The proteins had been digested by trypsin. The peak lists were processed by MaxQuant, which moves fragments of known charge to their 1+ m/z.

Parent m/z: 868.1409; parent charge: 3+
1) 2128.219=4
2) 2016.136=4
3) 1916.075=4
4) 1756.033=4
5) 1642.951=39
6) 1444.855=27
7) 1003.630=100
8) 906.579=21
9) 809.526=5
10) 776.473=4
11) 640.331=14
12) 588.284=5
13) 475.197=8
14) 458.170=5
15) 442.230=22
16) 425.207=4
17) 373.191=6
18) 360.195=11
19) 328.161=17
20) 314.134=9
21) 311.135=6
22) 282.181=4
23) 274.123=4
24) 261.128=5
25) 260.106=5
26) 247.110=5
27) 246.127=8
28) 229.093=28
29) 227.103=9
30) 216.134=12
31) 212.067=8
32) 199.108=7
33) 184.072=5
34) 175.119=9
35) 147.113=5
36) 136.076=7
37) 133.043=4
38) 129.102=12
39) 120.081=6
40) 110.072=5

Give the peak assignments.
175.119 = y1 | 809.526 = y7 | 906.579 = y8 | 1003.630 = y9 | 1444.855 = y13 | 1642.951 = y15 | 1756.033 = y16 | 1916.075 = y17 | 2128.219 = y19 | 229.093 = b2 | 328.161 = b3 | 475.197 = b4 | 588.284 = b5 | 212.067 = b2-NH3 | 311.135 = b3-NH3 | 458.170 = b4-NH3 | 199.108 = internal PT | 216.134 = internal SK | 227.103 = internal PE | 246.127 = internal C[Carbamidomethyl]I-CO | 247.110 = internal VM[Oxidation] | 260.106 = internal VC[Carbamidomethyl] | 261.128 = internal M[Oxidation]L | 274.123 = internal C[Carbamidomethyl]I | 314.134 = internal PES | 360.195 = internal VM[Oxidation]L | 373.191 = internal LVC[Carbamidomethyl] | 425.207 = internal PTPE | 442.230 = internal PESK | 640.331 = internal PTPESK | 133.043 = Imm-C(cam)

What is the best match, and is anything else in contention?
{"NNVM[Oxidation]LVC[Carbamidomethyl]IPTPESKPPPTPILIR": "99%"}